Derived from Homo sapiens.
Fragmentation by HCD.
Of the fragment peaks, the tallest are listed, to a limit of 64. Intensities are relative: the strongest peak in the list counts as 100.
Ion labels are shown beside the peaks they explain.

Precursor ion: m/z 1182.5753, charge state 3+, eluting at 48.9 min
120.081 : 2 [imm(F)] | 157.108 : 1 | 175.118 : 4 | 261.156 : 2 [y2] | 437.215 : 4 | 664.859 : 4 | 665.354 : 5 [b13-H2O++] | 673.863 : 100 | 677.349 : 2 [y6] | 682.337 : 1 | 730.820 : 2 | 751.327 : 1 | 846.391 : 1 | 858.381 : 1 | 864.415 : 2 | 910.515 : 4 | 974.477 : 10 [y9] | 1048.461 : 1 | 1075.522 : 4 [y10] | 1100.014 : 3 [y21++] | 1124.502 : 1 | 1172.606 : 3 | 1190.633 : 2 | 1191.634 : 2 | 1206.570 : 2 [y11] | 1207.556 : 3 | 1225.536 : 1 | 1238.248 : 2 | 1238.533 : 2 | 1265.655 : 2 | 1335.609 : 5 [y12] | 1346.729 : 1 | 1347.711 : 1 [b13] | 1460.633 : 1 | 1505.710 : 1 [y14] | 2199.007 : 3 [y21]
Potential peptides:
1) [Acetyl]-GPSLPDVPGIESRGLFSSDSGIEMTPAESTEVNK: possible, 60%
Precursor neutral mass: 3544.704 Da